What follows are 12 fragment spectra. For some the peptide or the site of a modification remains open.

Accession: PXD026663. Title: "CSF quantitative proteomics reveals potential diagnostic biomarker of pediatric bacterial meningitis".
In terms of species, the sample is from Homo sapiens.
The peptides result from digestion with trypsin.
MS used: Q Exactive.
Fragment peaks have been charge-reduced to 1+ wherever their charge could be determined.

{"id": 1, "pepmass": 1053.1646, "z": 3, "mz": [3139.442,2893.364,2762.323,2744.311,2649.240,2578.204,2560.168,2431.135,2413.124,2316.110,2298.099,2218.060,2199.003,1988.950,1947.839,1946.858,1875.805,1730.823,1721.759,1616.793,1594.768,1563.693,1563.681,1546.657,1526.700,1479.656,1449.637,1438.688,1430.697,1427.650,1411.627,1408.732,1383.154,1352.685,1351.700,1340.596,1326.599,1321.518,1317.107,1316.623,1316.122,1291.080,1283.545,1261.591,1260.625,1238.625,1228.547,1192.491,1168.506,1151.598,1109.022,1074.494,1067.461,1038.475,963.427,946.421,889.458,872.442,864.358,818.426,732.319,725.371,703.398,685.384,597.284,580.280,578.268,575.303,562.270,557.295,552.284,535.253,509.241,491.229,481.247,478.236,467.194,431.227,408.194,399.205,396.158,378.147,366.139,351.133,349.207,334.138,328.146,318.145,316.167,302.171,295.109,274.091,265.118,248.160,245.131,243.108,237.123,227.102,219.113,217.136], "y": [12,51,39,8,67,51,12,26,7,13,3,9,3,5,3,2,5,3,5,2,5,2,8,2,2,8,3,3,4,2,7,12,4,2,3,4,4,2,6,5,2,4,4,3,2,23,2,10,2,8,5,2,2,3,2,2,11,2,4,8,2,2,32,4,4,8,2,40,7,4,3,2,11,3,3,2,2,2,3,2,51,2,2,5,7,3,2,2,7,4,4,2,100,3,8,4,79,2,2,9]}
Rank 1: TYMLAFDVNDEKNWGLSVYADKPETTK, carrying a sodium ion in place of a proton (+21.982 Da) at an undetermined site
P(correct): 0.90
Protein's organism: Homo sapiens
Fragment matches: 248.160 is y2, 349.207 is y3, 575.303 is y5, 703.398 is y6, 818.426 is y7, 889.458 is y8, 1151.598 is y10, 1238.625 is y11, 1351.700 is y12, 1408.732 is y13, 1109.022 is y19 2+, 2316.110 is y20, 2431.135 is y21, 2578.204 is y22, 2649.240 is y23, 2762.323 is y24, 2893.364 is y25, 265.118 is b2, 396.158 is b3, 509.241 is b4, 580.280 is b5, 1449.637 is b12, 1563.681 is b13, 557.295 is y5-H2O, 685.384 is y6-H2O, 872.442 is y8-NH3, 2298.099 is y20-H2O, 2413.124 is y21-H2O, 1316.122 is y23-H2O 2+, 2744.311 is y24-H2O, 378.147 is b3-H2O, 491.229 is b4-H2O, 562.270 is b5-H2O, 1546.657 is b13-NH3, 237.123 is a2, 481.247 is a4, 552.284 is a5, 217.136 is internal ML-CO, 219.113 is internal AF, 227.102 is internal PE, 245.131 is internal ML, 295.109 is internal YM, 316.167 is internal MLA, 334.138 is internal AFD, 408.194 is internal YML, 1316.623 is y23-H2O 2+ M+1

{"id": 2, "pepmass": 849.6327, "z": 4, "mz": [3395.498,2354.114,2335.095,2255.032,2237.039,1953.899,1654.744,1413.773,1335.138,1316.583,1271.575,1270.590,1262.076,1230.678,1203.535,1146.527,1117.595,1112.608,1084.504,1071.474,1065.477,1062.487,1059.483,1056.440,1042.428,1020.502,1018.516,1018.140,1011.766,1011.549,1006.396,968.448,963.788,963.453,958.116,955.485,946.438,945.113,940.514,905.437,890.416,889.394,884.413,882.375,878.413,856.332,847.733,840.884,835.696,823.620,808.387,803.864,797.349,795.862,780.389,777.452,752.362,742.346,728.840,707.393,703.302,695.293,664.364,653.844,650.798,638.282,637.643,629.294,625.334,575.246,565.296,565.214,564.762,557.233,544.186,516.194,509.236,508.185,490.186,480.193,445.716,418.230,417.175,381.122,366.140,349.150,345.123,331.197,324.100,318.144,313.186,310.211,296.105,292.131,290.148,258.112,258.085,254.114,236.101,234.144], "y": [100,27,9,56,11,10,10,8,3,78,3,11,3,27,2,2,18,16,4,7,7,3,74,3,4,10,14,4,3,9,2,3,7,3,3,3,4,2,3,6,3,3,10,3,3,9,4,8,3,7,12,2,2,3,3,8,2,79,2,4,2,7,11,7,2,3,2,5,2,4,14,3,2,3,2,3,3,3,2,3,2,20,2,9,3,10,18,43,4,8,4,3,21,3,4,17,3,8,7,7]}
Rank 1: SPC[Carbamidomethyl]YGYQWVSEEHEEAHH[Carbamidomethyl]TAYLVFSPSK
P(correct): 0.20
Runners-up: SPC[Carbamidomethyl]YGYQWVSEEHEEAH[Carbamidomethyl]HTAYLVFSPSK (0.15); SPC[Carbamidomethyl]YGYQWVSEEH[Carbamidomethyl]EEAHHTAYLVFSPSK (0.15); SPC[Carbamidomethyl]YGYQWVSEE[Carbamidomethyl]HEEAHHTAYLVFSPSK (0.05)
Fragment matches (top candidate): 234.144 is y2, 331.197 is y3, 418.230 is y4, 565.296 is y5, 664.364 is y6, 777.452 is y7, 940.514 is y8, 1011.549 is y9, 1112.608 is y10, 653.844 is y11 2+, 1084.504 is y18 2+, 2255.032 is y19, 752.362 is y19 3+, 2354.114 is y20, 1270.590 is y21 2+, 963.453 is y24 3+, 1654.744 is y27 2+, 345.123 is b3, 508.185 is b4, 565.214 is b5, 856.332 is b7, 313.186 is y3-H2O, 878.413 is y15-NH3 2+, 2237.039 is y19-H2O, 1262.076 is y21-NH3 2+, 480.193 is a4, 3395.498 is precursor, 349.150 is internal GYQ, 381.122 is internal C[Carbamidomethyl]YG, 544.186 is internal C[Carbamidomethyl]YGY, 963.788 is y24 3+ M+1

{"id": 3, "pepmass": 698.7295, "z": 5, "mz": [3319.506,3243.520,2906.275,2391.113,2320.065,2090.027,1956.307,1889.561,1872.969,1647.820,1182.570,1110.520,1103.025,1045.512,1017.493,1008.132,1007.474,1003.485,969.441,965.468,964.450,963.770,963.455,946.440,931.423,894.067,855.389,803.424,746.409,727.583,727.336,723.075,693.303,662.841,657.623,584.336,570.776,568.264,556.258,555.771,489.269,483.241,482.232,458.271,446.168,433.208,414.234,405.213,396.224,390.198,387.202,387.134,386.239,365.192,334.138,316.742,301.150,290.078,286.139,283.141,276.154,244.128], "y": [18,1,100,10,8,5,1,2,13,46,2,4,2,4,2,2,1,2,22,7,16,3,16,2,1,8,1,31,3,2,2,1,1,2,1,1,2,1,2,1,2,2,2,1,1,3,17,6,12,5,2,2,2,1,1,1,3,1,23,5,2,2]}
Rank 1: AVGDKLPEC[Carbamidomethyl]EADDGC[Carbamidomethyl]PKPPEIAHGYVEH[Carbamidomethyl]SVR
P(correct): 0.25
Runners-up: AVGDKLPEC[Carbamidomethyl]EADDGC[Carbamidomethyl]PKPPEIAHGYVE[Carbamidomethyl]HSVR (0.10)
Fragment matches (top candidate): 1003.485 is y8, 570.776 is y9 2+, 662.841 is y11 2+, 1647.820 is y14, 1872.969 is y16, 2090.027 is y18, 1045.512 is y18 2+, 1103.025 is y19 2+, 2320.065 is y20, 2391.113 is y21, 894.067 is y23 3+, 2906.275 is y25, 3319.506 is y29, 584.336 is b6, 244.128 is internal DK, 290.078 is internal EC[Carbamidomethyl], 301.150 is internal GDK, 387.134 is internal PEC[Carbamidomethyl], 414.234 is internal GDKL, 483.241 is internal C[Carbamidomethyl]PKP

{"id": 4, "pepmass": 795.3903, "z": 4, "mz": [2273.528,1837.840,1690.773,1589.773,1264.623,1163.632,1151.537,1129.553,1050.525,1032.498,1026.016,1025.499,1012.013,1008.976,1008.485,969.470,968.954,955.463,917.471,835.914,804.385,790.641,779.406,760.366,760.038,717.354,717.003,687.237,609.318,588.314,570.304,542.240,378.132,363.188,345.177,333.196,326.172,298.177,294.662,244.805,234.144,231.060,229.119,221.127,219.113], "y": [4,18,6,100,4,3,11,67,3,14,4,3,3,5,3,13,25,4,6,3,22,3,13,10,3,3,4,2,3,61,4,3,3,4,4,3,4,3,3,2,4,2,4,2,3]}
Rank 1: KKEVYMPSSIFQDDFVIPDISEPGTWK and a sodium ion in place of a proton (+21.982 Da), position not fixed by the fragments
P(correct): 0.90
Fragment matches: 333.196 is y2, 588.314 is y5, 294.662 is y5 2+, 717.354 is y6, 804.385 is y7, 917.471 is y8, 1032.498 is y9, 1129.553 is y10, 779.406 is b6, 1050.525 is b9, 1690.773 is b14, 1837.840 is b15, 968.954 is b16 2+, 1025.499 is b17 2+, 570.304 is y5-H2O, 1589.773 is precursor 2+, 229.119 is internal EV, 326.172 is internal IPD, 542.240 is internal PDISE

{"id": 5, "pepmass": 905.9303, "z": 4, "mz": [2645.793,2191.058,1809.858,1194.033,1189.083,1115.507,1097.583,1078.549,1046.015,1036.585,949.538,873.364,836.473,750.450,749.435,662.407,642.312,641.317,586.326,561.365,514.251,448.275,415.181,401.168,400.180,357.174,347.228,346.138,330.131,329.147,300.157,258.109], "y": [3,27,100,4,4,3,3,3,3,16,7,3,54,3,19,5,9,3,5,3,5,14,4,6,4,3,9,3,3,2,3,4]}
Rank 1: VDN[Deamidated]ALQSGNSQESVTEQDSKDSTYSLSSTLTLSK
P(correct): 0.80
Fragment matches: 347.228 is y3, 448.275 is y4, 561.365 is y5, 662.407 is y6, 749.435 is y7, 836.473 is y8, 949.538 is y9, 1036.585 is y10, 2191.058 is y20, 1189.083 is y22 2+, 330.131 is b3, 401.168 is b4, 514.251 is b5, 642.312 is b6, 1115.507 is b11, 258.109 is internal QE, 300.157 is internal N[Deamidated]AL, 346.138 is internal SGNS, 415.181 is internal DN[Deamidated]AL

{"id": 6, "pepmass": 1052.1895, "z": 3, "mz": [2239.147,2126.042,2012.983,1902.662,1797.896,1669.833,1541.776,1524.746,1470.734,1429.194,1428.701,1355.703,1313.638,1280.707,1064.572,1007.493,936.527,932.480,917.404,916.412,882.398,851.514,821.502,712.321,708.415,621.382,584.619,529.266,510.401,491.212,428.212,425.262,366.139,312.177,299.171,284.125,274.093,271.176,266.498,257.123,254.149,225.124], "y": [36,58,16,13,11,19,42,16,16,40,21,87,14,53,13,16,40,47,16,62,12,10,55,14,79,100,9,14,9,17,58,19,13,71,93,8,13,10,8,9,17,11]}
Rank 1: [Carbamidomethyl]-LQETSNWLLSQQQADGSFQDLSPVIHR
P(correct): 0.75
Fragment matches: 312.177 is y2, 425.262 is y3, 621.382 is y5, 708.415 is y6, 821.502 is y7, 936.527 is y8, 1064.572 is y9, 1355.703 is y12, 1470.734 is y13, 1541.776 is y14, 1669.833 is y15, 1797.896 is y16, 2012.983 is y18, 2126.042 is y19, 2239.147 is y20, 1313.638 is y23 2+, 1428.701 is y25 2+, 299.171 is b2, 428.212 is b3, 529.266 is b4, 916.412 is b7, 1524.746 is y14-NH3, 712.321 is b6-H2O, 271.176 is a2, 257.123 is internal QQ, 1429.194 is y25 2+ M+1

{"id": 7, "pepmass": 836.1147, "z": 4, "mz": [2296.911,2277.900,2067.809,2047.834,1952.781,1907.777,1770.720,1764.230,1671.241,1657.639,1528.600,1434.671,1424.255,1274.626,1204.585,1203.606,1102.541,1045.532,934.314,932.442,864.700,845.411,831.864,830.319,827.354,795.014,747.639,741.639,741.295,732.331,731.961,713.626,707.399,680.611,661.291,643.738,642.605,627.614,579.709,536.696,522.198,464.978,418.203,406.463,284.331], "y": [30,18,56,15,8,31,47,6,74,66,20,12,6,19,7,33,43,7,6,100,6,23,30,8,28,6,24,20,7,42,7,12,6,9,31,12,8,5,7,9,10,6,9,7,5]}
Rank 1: M[Oxidation]VQE[Dehydrated]QC[Carbamidomethyl]C[Carbamidomethyl]HSQLEELHC[Carbamidomethyl]ATGISLANEQDR
P(correct): 0.60
Runners-up: M[Oxidation]VQEQC[Carbamidomethyl]C[Carbamidomethyl]HS[Dehydrated]QLEELHC[Carbamidomethyl]ATGISLANEQDR (0.25)
Protein's organism: Homo sapiens
Fragment matches (top candidate): 418.203 is y3, 661.291 is y5, 732.331 is y6, 845.411 is y7, 932.442 is y8, 1045.532 is y9, 1102.541 is y10, 1203.606 is y11, 1274.626 is y12, 1434.671 is y13, 1204.585 is y21 2+, 934.314 is b7, 579.709 is b9 2+, 643.738 is b10 2+, 1528.600 is b12, 1657.639 is b13, 1770.720 is b14, 1907.777 is b15, 2067.809 is b16, 713.626 is b17 3+, 2296.911 is b19, 831.864 is precursor-NH3 4+

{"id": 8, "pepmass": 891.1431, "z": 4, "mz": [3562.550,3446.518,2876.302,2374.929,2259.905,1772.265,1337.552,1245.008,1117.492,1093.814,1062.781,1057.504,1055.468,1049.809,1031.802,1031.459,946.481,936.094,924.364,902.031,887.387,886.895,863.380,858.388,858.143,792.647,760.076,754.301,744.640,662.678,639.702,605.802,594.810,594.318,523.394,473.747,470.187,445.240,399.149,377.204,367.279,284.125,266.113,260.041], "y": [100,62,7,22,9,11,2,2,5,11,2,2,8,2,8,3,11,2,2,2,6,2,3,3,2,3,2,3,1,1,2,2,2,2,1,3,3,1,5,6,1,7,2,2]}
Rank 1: DPADASEAHESSSRGEAGAPGEEDIQGPTKADTEK plus a sodium ion in place of a proton (+21.982 Da), site not determined
P(correct): 0.40
Fragment matches: 377.204 is y3, 445.240 is y8 2+, 946.481 is y9, 473.747 is y9 2+, 594.318 is y11 2+, 2876.302 is y28, 1031.459 is y30 3+, 3446.518 is y34, 284.125 is b3, 399.149 is b4, 470.187 is b5, 924.364 is b19 2+, 2259.905 is b23, 2374.929 is b24, 1057.504 is y10-NH3, 266.113 is b3-H2O, 886.895 is precursor-NH3 4+, 1031.802 is y30 3+ M+1

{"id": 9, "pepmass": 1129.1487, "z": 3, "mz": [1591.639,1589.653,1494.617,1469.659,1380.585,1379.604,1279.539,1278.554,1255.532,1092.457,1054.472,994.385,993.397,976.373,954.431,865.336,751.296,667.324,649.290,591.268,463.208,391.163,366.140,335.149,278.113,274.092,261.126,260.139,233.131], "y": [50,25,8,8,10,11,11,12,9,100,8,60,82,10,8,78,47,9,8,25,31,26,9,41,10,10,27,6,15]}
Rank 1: LSSQC[Carbamidomethyl]LHQN[Deamidated]GETLYN[Deamidated]SGDTWVQNC[Carbamidomethyl]QQC[Carbamidomethyl]R
P(correct): 0.60
Runners-up: LSSQC[Carbamidomethyl]LHQN[Deamidated]GETLYNSGDTWVQNC[Carbamidomethyl]QQC[Carbamidomethyl]R isolated at M+1 (0.15)
Fragment matches (top candidate): 335.149 is y2, 463.208 is y3, 591.268 is y4, 751.296 is y5, 865.336 is y6, 993.397 is y7, 1092.457 is y8, 1278.554 is y9, 1379.604 is y10, 1494.617 is y11, 954.431 is b8, 1255.532 is b11, 1469.659 is b13, 976.373 is y7-NH3

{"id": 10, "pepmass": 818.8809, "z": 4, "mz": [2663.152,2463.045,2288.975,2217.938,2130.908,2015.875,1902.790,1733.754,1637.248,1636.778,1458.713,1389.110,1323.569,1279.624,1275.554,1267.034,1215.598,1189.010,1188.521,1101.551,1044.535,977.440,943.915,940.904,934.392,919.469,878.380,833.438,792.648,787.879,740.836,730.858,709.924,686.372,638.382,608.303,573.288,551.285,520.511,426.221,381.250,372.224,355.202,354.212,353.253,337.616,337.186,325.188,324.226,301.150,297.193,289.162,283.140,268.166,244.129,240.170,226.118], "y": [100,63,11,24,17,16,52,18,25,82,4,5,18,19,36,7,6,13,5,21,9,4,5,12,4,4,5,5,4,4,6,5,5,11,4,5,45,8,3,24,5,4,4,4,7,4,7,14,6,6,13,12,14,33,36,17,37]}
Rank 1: GVSVGPILSSSASDIFC[Carbamidomethyl]DNENGPNFLFHNR with a sodium ion in place of a proton (+21.982 Da) (unlocalised)
P(correct): 0.90
Protein's organism: Homo sapiens
Fragment matches: 289.162 is y2, 426.221 is y3, 573.288 is y4, 686.372 is y5, 833.438 is y6, 1044.535 is y8, 1101.551 is y9, 551.285 is y9 2+, 1215.598 is y10, 608.303 is y10 2+, 740.836 is y12 2+, 1902.790 is y15, 2015.875 is y16, 2130.908 is y17, 2217.938 is y18, 2288.975 is y19, 1188.521 is y20 2+, 2463.045 is y21, 1275.554 is y22 2+, 2663.152 is y23, 977.440 is y26 3+, 244.129 is b3, 1267.034 is y22-NH3 2+, 1323.569 is y23-NH3 2+, 226.118 is b3-H2O, 325.188 is b4-H2O, 268.166 is internal GPI, 324.226 is internal PIL, 381.250 is internal GPIL

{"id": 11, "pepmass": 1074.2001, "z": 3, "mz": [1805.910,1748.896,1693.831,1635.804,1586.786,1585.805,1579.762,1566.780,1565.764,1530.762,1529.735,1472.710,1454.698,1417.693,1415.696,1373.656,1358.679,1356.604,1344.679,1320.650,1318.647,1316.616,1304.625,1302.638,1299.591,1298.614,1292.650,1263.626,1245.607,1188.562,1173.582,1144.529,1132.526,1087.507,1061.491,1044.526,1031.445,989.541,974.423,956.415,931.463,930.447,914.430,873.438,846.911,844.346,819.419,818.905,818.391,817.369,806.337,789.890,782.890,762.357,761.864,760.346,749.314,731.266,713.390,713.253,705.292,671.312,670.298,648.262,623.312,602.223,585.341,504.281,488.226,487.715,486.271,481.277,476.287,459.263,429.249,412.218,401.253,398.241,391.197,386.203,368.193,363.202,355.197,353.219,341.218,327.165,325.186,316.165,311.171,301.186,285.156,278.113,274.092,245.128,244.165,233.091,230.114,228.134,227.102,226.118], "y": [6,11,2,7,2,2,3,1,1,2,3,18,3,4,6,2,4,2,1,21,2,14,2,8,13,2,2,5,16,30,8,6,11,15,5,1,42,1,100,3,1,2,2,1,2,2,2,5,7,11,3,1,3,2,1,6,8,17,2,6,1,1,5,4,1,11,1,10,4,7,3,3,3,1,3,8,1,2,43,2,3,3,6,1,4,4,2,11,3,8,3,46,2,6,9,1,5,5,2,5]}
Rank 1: YNILPEK[Carbamidomethyl]EEFPFALGVQTLPQTC[Carbamidomethyl]DEPK
P(correct): 0.30
Runners-up: YNILPE[Carbamidomethyl]KEEFPFALGVQTLPQTC[Carbamidomethyl]DEPK (0.20); YNILPEKE[Carbamidomethyl]EFPFALGVQTLPQTC[Carbamidomethyl]DEPK (0.20)
Fragment matches (top candidate): 244.165 is y2, 488.226 is y4, 648.262 is y5, 749.314 is y6, 974.423 is y8, 487.715 is y8 2+, 1087.507 is y9, 1188.562 is y10, 1316.616 is y11, 1415.696 is y12, 1472.710 is y13, 1585.805 is y14, 278.113 is b2, 391.197 is b3, 504.281 is b4, 1044.526 is b8, 1173.582 is b9, 1320.650 is b10, 1417.693 is b11, 782.890 is b12 2+, 1635.804 is b13, 818.391 is b13 2+, 1748.896 is b14, 1805.910 is b15, 355.197 is y3-H2O, 956.415 is y8-H2O, 1298.614 is y11-H2O, 1299.591 is y11-NH3, 1454.698 is y13-H2O, 1144.529 is y20-H2O 2+, 486.271 is b4-H2O, 1302.638 is b10-H2O, 1358.679 is b23-NH3 2+, 363.202 is a3, 476.287 is a4, 1292.650 is a10, 226.118 is internal PQ, 227.102 is internal PE, 228.134 is internal NI, 230.114 is internal QT, 245.128 is internal FP, 285.156 is internal GVQ, 316.165 is internal PFA, 327.165 is internal PQT, 341.218 is internal NIL, 386.203 is internal GVQT, 398.241 is internal LGVQ, 412.218 is internal PEK[Carbamidomethyl], 429.249 is internal PFAL, 585.341 is internal PFALGV, 602.223 is internal PQTC[Carbamidomethyl]D, 731.266 is internal PQTC[Carbamidomethyl]DE, 817.369 is internal PEK[Carbamidomethyl]EEF

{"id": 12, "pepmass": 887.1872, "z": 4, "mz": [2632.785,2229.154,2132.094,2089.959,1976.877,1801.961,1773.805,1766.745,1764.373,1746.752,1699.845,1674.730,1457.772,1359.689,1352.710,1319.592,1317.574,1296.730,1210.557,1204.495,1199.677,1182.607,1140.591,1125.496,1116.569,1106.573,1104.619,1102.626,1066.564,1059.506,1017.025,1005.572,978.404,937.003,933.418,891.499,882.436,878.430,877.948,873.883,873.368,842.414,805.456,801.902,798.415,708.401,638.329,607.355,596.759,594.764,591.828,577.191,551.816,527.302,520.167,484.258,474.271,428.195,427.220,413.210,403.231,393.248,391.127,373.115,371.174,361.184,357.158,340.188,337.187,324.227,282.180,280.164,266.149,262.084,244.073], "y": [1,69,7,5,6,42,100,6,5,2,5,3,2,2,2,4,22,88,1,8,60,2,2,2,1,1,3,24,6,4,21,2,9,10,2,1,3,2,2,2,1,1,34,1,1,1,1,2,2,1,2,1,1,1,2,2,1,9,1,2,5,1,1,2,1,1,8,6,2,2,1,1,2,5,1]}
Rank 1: none found